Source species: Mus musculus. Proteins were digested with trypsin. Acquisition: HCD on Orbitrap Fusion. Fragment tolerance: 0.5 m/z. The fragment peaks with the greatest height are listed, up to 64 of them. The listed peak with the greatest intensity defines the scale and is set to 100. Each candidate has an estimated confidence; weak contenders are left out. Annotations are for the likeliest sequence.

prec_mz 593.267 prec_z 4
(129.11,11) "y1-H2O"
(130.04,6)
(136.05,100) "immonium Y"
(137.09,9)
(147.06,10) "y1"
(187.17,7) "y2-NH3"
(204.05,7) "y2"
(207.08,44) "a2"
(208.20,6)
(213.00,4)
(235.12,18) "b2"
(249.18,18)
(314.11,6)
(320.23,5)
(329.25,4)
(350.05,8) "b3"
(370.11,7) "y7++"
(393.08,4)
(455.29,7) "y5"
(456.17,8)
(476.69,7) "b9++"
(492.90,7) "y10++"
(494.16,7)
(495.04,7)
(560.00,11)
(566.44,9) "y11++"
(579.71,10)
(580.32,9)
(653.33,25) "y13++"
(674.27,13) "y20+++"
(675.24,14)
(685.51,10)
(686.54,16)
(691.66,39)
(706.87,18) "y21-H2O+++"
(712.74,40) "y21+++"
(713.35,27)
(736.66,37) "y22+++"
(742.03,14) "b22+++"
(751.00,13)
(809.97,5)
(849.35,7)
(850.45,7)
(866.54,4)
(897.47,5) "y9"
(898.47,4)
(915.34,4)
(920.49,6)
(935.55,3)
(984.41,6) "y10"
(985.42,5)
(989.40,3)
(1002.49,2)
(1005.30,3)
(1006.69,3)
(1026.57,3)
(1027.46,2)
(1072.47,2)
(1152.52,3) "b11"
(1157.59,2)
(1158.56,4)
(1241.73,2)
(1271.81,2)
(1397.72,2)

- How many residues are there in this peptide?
  23 residues.

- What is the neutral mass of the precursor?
  By the relation M = (m/z − 1.00728) × 4, M is 2369.039 Da.

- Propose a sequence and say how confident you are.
  YADSSGRNTLSSFSSAHM(ox)GGHGK 0.99

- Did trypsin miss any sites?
  Missed sites: 1, after R7.

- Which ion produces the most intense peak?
  For m/z 136.05, the assignment is immonium Y: the immonium ion of tyrosine.